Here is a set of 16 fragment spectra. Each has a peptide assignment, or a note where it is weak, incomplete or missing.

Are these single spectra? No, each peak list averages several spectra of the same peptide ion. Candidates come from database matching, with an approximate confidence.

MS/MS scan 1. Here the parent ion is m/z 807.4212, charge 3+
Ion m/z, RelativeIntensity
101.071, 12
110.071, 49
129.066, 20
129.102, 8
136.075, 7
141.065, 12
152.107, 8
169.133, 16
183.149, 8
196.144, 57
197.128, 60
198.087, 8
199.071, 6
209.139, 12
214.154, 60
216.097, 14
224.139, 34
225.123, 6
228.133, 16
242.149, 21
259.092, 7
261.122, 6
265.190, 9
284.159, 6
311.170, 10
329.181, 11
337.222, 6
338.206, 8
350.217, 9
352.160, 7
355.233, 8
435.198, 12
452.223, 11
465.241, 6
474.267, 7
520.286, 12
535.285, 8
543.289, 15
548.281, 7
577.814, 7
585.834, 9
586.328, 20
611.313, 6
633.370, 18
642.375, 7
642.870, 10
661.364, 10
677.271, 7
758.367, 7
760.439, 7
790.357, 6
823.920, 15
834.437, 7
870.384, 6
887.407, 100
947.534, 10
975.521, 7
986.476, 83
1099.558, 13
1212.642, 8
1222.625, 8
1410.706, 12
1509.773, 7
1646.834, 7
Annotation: y7 at 887.407 | y8 at 986.476 | int VP at 197.128 | a2 at 214.154 | imm H at 110.071 | b2-H2O at 224.139 | b2 at 242.149 | int VP-CO at 169.133 | int IN at 228.133 | int NT at 216.097 | y9 at 1099.558 | a1 at 101.071 | y7-H2O++ at 435.198 | int NTVH at 452.223 | int INT at 329.181 | int INT-H2O at 311.170 | int NT-H2O at 198.087 | b3 at 355.233 | b3-NH3 at 338.206 | y10 at 1212.642 | int HVD at 352.160 | y12++ at 758.367 | y2-H2O at 259.092 | y5 at 677.271 | b2-NH3 at 225.123 | int PLRDE at 611.313 | y6 at 790.357 | b3-H2O at 337.222 | y7-NH3 at 870.384
Proposed peptide: QLINTVHVDM(cam)LIVPLRDEEE
Estimated confidence: 70%
Other candidates: QLINTVH(cam)VDMLIVPLRDEEE (15%)
The fragments leave the site open.
Protein: Universal stress protein A (uspA, P0AED0)

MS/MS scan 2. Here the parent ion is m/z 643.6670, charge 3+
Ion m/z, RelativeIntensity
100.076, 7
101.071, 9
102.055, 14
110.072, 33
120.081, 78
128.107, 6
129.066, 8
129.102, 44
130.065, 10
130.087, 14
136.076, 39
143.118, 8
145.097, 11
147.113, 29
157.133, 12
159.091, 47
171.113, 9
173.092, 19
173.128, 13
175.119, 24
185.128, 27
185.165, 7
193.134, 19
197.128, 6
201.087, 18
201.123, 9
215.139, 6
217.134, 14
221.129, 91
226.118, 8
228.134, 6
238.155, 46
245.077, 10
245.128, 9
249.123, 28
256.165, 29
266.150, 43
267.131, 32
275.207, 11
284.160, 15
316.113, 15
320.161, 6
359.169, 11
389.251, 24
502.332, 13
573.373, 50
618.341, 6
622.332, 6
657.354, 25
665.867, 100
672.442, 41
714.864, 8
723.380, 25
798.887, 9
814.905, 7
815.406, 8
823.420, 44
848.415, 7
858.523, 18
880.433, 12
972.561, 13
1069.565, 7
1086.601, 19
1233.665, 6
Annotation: y11++ at 665.867 | imm F at 120.081 | y5 at 573.373 | imm W at 159.091 | y14++ at 823.420 | y1-H2O at 129.102 | b2-H2O at 266.150 | y6 at 672.442 | b2-NH3 at 267.131 | a2 at 256.165 | y1 at 147.113 | int LA at 185.128 | y11-NH3++ at 657.354 | y12++ at 723.380 | y3 at 389.251 | y9 at 1086.601 | int AE-CO at 173.092 | y7 at 858.523 | int AE at 201.087 | b2 at 284.160 | int AED at 316.113 | int PF-CO at 217.134 | y1-NH3 at 130.087 | imm E at 102.055 | y8 at 972.561 | y4 at 502.332 | int LA-CO at 157.133 | y2 at 275.207 | int PFN at 359.169 | int ED at 245.077 | int PF at 245.128 | int VA at 171.113 | imm Q at 101.071 | y14-NH3++ isotope at 815.406 | y12-NH3++ at 714.864 | int VA-CO at 143.118 | y14-NH3++ at 814.905 | y10 at 1233.665 | int LN at 228.134
Proposed peptide: (ac)-QLAEDPFNNWVALNKK
Estimated confidence: 99%
Other candidates: none found
Protein: Small ribosomal subunit protein bS1 (rpsA, P0AG67)
Residues whose order the peaks leave open: Q1-L2, A3-E4

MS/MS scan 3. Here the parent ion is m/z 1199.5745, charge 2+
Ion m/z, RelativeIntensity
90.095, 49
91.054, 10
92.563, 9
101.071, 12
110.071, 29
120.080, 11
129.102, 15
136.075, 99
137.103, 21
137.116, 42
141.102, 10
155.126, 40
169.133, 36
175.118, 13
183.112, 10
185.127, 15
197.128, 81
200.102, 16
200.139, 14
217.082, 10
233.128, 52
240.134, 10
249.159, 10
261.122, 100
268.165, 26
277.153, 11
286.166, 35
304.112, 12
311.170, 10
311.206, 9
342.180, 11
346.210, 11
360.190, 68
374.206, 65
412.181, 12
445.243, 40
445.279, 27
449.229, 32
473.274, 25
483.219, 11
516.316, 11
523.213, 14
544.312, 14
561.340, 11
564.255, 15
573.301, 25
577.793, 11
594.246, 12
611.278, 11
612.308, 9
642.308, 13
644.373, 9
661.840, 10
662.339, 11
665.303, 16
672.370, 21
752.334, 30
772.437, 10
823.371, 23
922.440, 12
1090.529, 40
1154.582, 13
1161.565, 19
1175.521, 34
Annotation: imm Y at 136.075 | b2 at 197.128 | b3 at 360.190 | int PYI at 374.206 | int PYIA at 445.243 | a2 at 169.133 | a4 at 445.279 | int PAV at 268.165 | b4 at 473.274 | int PYIAQ at 573.301 | b6 at 672.370 | y1-H2O at 129.102 | b5 at 544.312 | imm Q at 101.071 | int STD at 304.112 | b3-H2O at 342.180 | a5 at 516.316 | int APA at 240.134 | a6 at 644.373
Proposed peptide: VPYIAQVM(cam)NDAPAVASTDYM(cam)K
Estimated confidence: 75%
Other candidates: VPYIAQVM(cam)NDAPAVASTD(cam)YMK (5%)
The fragments leave the site open.

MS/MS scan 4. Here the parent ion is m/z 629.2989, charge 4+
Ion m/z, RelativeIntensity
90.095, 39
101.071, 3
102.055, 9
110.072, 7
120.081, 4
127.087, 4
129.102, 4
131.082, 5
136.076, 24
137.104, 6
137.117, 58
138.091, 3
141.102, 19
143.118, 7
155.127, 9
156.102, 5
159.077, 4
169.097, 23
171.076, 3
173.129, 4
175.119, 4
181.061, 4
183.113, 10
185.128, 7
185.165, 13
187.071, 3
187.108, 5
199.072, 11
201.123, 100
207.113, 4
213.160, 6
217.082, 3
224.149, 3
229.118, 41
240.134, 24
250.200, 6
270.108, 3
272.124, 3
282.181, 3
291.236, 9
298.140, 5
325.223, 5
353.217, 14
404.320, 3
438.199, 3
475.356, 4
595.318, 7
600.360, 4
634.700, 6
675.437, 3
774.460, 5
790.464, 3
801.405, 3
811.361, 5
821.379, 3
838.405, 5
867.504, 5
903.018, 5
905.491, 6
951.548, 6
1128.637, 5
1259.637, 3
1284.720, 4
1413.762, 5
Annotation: imm Y at 136.076 | y3 at 353.217 | a2 at 185.165 | imm H at 110.072 | y1 at 185.128 | y5 at 595.318 | b2 at 213.160 | y7 at 838.405 | y7-NH3 at 821.379 | imm Q at 101.071
Proposed peptide: LVAMGGIGHTSC(cam)LYTDQDNQPAR(+10)
Estimated confidence: 60%
Other candidates: none found

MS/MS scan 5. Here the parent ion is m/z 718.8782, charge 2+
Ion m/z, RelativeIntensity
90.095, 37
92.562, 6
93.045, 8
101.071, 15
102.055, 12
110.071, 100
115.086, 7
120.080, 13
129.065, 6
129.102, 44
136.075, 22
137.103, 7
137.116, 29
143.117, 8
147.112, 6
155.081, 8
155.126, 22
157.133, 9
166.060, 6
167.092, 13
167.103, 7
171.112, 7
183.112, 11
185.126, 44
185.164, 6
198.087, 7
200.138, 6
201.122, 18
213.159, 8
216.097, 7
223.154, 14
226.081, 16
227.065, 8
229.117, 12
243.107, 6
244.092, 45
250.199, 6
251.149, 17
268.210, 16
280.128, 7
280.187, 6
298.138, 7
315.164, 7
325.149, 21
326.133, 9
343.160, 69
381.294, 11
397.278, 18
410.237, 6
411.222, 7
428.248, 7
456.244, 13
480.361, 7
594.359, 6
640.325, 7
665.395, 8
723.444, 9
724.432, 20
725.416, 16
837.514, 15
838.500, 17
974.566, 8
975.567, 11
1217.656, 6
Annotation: imm H at 110.071 | b4 at 343.160 | int EGG at 244.092 | b4-H2O at 325.149 | a2 at 201.122 | int EGG-H2O at 226.081 | imm E at 102.055 | b2 at 229.117 | a4 at 315.164
Proposed peptide: VEGGQ(deam)HLN(deam)VNVLR
Estimated confidence: 30%
Other candidates: VEGGQ(deam)HLNVN(deam)VLR (15%); VEGGQHLN(deam)VN(deam)VLR (10%)
The fragments leave the site open.

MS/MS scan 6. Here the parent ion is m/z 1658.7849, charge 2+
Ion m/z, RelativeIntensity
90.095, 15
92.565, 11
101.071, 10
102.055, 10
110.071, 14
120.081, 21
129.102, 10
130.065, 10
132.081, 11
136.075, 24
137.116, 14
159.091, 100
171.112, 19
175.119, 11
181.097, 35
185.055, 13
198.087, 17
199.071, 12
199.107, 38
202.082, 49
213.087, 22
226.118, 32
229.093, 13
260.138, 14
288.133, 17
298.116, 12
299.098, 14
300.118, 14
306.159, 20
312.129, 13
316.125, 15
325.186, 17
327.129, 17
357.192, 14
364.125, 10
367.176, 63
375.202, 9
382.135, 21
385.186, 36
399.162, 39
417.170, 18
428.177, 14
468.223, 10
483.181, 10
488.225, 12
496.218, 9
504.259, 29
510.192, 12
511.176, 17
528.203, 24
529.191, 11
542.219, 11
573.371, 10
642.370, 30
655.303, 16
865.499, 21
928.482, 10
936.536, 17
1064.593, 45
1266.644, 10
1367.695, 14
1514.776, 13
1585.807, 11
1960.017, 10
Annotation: imm W at 159.091 | int PTW-H2O at 367.176 | b2 at 202.082 | y9 at 1064.593 | b4-H2O at 399.162 | int PT at 199.107 | int PTW at 385.186 | int PT-H2O at 181.097 | int PQ at 226.118 | y5 at 642.370 | b5-H2O at 528.203 | imm Y at 136.075 | int PD at 213.087 | imm F at 120.081 | y7 at 865.499 | int PT-CO at 171.112 | b4 at 417.170 | y8 at 936.536 | a3 at 288.133 | int PQV at 325.186 | int PDSQNL at 655.303 | b3 at 316.125 | b3-NH3 at 299.098 | y1-H2O at 137.116 | y12 at 1367.695 | int PDS at 300.118 | int PDSQ at 428.177 | y13 at 1514.776 | b2-NH3 at 185.055 | int NN at 229.093 | b3-H2O at 298.116 | y14 at 1585.807 | b5-NH3 at 529.191 | int PDSQN at 542.219 | y11 at 1266.644 | imm Q at 101.071 | imm E at 102.055
Proposed peptide: SNNTEPTWFPDSQNLAFTSDQAGR(+10)PQVYK(+8)
Estimated confidence: 90%
Other candidates: none found
Protein: Tol-Pal system protein TolB (tolB, P0A855)
Residues whose order the peaks leave open: S1-N2, E5-L15, S19-D20, G23-R24, P25-K29

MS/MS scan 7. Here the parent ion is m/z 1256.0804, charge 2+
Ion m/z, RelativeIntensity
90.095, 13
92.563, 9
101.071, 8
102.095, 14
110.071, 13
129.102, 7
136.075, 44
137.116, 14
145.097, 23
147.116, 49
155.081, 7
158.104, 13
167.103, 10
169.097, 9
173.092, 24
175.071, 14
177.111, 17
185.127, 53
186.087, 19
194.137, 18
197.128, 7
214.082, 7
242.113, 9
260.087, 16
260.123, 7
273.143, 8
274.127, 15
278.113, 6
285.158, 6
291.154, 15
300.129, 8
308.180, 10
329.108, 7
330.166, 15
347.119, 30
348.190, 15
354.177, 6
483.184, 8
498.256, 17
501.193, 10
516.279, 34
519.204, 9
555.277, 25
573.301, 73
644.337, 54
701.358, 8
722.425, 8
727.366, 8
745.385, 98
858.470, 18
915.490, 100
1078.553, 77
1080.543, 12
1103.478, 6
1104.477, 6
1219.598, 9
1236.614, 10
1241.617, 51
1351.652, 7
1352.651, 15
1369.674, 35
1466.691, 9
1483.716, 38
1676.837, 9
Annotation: imm Y at 136.075 | b2 at 173.092 | a2 at 145.097 | b6-H2O at 501.193 | b6 at 519.204 | b3-H2O at 242.113 | imm Q at 101.071 | b3 at 260.123 | b2-H2O at 155.081
Proposed peptide: TASSGDYNK(cam)NQYYGITAGPAYR(cam)
Estimated confidence: 60%
Other candidates: none found

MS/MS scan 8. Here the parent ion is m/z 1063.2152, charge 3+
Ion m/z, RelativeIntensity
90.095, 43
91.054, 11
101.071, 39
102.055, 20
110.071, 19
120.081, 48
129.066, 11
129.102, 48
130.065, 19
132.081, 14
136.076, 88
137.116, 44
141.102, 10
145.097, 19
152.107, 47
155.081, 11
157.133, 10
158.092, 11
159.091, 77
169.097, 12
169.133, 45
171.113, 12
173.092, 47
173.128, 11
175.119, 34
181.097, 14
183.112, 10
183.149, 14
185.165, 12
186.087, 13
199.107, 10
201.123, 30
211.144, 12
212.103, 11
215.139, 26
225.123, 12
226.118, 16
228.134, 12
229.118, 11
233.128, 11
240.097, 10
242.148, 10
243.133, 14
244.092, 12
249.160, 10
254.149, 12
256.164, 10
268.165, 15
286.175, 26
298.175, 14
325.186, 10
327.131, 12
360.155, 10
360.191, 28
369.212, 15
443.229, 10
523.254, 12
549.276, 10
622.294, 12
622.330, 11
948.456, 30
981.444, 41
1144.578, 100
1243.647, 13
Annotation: y9 at 1144.578 | imm Y at 136.076 | b2 at 173.092 | imm Q at 101.071 | y1 at 175.119 | y7 at 948.456 | int PVY at 360.191 | b3 at 286.175 | imm E at 102.055 | a2 at 145.097 | int TK(cr)A at 369.212 | b3-H2O at 268.165 | y10 at 1243.647 | int PVYY at 523.254 | y1-NH3 at 158.092 | y5 at 622.330 | b2-H2O at 155.081
Proposed peptide: TALYTK(cr)AEQQLDKDSAIVPVYYYVNAR
Estimated confidence: 75%
Other candidates: TALYTKAEQQLDK(cr)DSAIVPVYYYVNAR (10%)
The fragments leave the site open.
Protein: Periplasmic oligopeptide-binding protein OppA (oppA, P23843)

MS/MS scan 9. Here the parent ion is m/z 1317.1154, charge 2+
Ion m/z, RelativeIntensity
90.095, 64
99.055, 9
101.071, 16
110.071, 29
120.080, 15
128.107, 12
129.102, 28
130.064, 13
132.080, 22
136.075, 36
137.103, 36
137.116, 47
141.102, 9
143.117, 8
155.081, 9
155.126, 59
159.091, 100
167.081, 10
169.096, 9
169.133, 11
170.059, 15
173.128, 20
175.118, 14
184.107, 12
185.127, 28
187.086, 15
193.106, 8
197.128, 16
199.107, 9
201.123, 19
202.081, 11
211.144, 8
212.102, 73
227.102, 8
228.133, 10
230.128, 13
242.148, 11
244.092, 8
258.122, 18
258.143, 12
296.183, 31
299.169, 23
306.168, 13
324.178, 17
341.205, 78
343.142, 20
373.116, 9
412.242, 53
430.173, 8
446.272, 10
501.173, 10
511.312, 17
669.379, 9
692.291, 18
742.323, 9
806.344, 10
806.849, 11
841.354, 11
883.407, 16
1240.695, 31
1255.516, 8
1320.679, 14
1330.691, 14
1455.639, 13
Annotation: imm W at 159.091 | a1 at 129.102 | imm Q at 101.071 | b2 at 258.143
Proposed peptide: (cam)-VTPNM(cam)STWR(cam)PCDQVE(cam)SAVAWK
Estimated confidence: 20%
Other candidates: (cam)-VTPNM(cam)STWR(cam)PCD(cam)QVESAVAWK (20%); VTPNM(cam)STWR(cam)PCD(cam)QVE(cam)SAVAWK (15%)
The fragments leave the site open.

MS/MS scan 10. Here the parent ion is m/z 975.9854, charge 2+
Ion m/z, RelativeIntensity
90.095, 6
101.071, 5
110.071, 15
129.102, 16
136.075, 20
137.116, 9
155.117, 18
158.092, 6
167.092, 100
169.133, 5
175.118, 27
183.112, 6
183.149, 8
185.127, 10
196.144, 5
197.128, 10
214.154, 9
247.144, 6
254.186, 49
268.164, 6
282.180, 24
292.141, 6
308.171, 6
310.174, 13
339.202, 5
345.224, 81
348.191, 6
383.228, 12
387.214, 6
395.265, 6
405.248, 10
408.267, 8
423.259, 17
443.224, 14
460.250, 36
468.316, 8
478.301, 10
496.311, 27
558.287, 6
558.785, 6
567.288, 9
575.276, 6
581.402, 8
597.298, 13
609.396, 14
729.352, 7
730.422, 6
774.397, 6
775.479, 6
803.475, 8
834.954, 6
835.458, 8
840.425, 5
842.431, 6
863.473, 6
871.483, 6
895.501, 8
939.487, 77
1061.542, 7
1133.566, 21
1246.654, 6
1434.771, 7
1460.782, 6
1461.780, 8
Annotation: imm Y at 136.075 | imm H at 110.071 | y1 at 185.127 | a2 at 214.154 | y3 at 408.267 | y9 at 1061.542 | b3-H2O at 387.214 | y6 at 774.397 | a1 at 101.071
Proposed peptide: QIYEDQLSSLHNDSK(+8)R(+10)
Estimated confidence: 90%
Other candidates: none found
Protein: Sulfate adenylyltransferase subunit 1 (cysN, P23845)
Residues whose order the peaks leave open: Q1-L7, S8-L10, H11-D13, S14-K15

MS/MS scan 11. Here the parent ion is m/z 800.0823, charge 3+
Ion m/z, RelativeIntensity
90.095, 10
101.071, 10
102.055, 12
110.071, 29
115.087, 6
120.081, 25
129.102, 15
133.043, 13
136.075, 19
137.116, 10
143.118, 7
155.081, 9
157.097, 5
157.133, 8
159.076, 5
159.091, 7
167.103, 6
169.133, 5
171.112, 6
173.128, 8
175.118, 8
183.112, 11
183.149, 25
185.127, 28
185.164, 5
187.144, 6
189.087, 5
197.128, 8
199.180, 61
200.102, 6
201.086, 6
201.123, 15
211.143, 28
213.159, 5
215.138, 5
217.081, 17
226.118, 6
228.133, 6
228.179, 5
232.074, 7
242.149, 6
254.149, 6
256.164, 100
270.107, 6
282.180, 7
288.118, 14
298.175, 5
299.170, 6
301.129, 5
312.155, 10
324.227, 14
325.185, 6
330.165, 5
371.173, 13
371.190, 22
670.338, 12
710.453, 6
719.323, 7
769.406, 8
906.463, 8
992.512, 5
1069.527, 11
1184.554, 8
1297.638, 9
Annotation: a2 at 199.180 | imm H at 110.071 | imm Y at 136.075 | imm C(cam) at 133.043 | imm E at 102.055 | b7-H2O at 769.406 | y1-NH3 at 159.076
Proposed peptide: LLLSEAC(cam)PLILDYHVALDN(deam)AR(cit)
Estimated confidence: 60%
Other candidates: none found

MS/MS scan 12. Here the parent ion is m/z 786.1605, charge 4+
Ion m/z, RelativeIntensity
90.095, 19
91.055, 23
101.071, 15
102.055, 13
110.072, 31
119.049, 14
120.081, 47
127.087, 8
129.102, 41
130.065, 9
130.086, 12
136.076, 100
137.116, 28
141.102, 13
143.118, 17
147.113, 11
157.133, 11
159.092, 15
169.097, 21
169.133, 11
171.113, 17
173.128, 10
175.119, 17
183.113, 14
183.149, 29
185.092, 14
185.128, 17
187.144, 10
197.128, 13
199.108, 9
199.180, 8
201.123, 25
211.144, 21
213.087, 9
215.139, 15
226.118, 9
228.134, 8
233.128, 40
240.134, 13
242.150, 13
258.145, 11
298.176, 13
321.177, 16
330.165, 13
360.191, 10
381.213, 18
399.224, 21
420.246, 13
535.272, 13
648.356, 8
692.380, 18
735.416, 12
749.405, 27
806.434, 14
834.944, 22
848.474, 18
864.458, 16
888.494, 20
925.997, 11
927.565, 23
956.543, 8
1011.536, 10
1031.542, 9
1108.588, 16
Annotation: imm Y at 136.076 | y1-H2O at 129.102 | y7 at 749.405 | y8 at 848.474 | b2 at 171.113 | a2 at 143.118 | y3 at 321.177 | y10 at 1108.588 | y5 at 535.272 | int TID at 330.165 | b3-H2O at 240.134 | imm E at 102.055 | y4 at 420.246 | y1-NH3 at 130.086 | y1 at 147.113 | b3 at 258.145 | int PYV at 360.191 | y9 at 1011.536 | y6 at 648.356
Proposed peptide: IGST(ac)IKTDREIELDGVTYPYVTIDVSSK
Estimated confidence: 90%
Other candidates: none found
Protein: Large ribosomal subunit protein bL31B (ykgM, P0A7N1)
Residues whose order the peaks leave open: I1-G2, T4-Y18

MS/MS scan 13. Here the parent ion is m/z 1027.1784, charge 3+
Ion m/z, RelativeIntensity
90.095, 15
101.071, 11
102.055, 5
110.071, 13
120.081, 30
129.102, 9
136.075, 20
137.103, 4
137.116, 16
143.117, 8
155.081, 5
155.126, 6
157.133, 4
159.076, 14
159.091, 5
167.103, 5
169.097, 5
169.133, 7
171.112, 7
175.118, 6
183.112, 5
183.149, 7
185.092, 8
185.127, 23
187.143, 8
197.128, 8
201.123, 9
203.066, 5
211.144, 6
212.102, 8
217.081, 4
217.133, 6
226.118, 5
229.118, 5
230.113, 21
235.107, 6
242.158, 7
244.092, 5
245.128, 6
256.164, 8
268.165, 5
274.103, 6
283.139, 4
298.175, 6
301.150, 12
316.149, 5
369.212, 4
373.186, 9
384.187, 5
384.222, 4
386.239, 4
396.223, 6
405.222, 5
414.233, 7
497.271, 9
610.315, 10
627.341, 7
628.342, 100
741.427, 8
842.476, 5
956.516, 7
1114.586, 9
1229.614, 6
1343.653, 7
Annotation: imm F at 120.081 | y1 at 185.127 | b3 at 230.113 | b2 at 159.076 | b4 at 301.150 | imm Q at 101.071 | b6-H2O at 497.271 | int LD-CO at 201.123 | y10 at 1114.586 | int PFQ at 373.186 | b3-H2O at 212.102 | y2 at 256.164 | y6 at 741.427 | int IP-CO at 183.149 | b5 at 414.233 | y8 at 956.516 | int PF-CO at 217.133 | int IP at 211.144 | int PF at 245.128 | int FS at 235.107 | b5-H2O at 396.223 | int LD at 229.118 | y7 at 842.476 | imm E at 102.055 | int DGA at 244.092 | y3 at 384.222 | a5 at 386.239 | int SE at 217.081 | b4-H2O at 283.139
Proposed peptide: TGAALTLDGATFSSETTLNNGTNTIPFQAR(+10)
Estimated confidence: 90%
Other candidates: none found
Protein: Type-1 fimbrial protein, A chain (fimA, P04128)
Residues whose order the peaks leave open: T1-G2, T6-N20, G21-T22, I25-F27

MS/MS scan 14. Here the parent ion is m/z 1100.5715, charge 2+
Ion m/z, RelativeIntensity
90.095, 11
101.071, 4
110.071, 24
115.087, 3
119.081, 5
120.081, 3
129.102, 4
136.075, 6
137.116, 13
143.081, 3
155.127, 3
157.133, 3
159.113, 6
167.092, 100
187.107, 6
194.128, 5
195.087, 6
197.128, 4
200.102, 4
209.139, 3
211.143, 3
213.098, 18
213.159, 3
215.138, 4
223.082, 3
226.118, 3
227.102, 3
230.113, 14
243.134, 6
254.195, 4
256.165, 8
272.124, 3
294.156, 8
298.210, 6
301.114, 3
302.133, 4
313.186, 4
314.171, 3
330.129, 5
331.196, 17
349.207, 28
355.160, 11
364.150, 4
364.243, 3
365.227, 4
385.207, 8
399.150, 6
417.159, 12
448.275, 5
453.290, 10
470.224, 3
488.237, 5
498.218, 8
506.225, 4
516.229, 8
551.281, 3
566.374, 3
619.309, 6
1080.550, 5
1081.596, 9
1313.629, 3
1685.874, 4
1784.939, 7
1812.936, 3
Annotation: imm H at 110.071 | b3 at 256.165 | b4 at 385.207 | b6 at 619.309 | imm Y at 136.075 | y1-H2O at 129.102 | a2 at 115.087 | b2 at 143.081
Proposed peptide: AAIEYAIANDR(cam)DSVTLVH(cam)K
Estimated confidence: 30%
Other candidates: AAIEYAIANDR(cam)D(cam)SVTLVHK (15%); AAIEYAIAND(cam)R(cam)DSVTLVHK (15%)
The fragments leave the site open.

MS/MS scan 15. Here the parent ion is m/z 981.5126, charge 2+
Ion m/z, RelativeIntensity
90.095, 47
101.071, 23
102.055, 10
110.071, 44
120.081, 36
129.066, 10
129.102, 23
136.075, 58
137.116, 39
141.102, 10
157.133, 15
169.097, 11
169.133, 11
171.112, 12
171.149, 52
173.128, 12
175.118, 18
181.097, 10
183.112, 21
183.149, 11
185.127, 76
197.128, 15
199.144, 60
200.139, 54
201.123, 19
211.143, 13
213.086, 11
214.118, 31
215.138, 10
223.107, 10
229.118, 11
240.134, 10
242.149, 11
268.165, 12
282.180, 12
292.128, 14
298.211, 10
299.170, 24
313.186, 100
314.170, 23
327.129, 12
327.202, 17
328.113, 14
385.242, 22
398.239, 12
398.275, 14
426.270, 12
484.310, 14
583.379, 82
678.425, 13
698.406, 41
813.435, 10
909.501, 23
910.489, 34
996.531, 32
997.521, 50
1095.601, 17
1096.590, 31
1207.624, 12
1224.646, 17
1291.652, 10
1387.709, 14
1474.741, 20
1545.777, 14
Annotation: b3 at 313.186 | b2 at 199.144 | imm Y at 136.075 | a2 at 171.149 | y1 at 175.118 | a4 at 398.275 | b4 at 426.270
Proposed peptide: VVNIASYQ(deam)VSPN(deam)DVVSIR
Estimated confidence: 55%
Other candidates: none found

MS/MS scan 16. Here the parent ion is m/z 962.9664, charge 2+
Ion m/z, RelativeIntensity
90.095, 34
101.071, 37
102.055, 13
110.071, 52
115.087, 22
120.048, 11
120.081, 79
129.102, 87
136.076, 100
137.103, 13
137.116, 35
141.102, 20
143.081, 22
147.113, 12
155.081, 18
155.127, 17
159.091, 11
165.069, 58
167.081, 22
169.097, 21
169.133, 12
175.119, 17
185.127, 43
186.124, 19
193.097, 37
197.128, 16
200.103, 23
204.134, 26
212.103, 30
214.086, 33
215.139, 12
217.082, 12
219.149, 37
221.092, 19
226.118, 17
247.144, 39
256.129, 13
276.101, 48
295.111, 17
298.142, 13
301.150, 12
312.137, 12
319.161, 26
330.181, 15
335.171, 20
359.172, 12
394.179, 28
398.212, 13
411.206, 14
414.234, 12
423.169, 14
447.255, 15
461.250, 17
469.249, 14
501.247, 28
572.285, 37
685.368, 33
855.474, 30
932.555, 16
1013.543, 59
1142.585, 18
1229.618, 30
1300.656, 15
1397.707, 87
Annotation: imm F at 120.081 | b2 at 247.144 | a2 at 219.149 | imm Q at 101.071 | y11-H2O++ at 501.247 | b3 at 394.179 | b3-CH4SO at 330.181 | imm E at 102.055
Proposed peptide: VFM(ox)QPASEGTGIIAGGAMR(ox)
Estimated confidence: 55%
Other candidates: none found

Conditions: The sample was sourced from Escherichia coli. Fragmentation = HCD.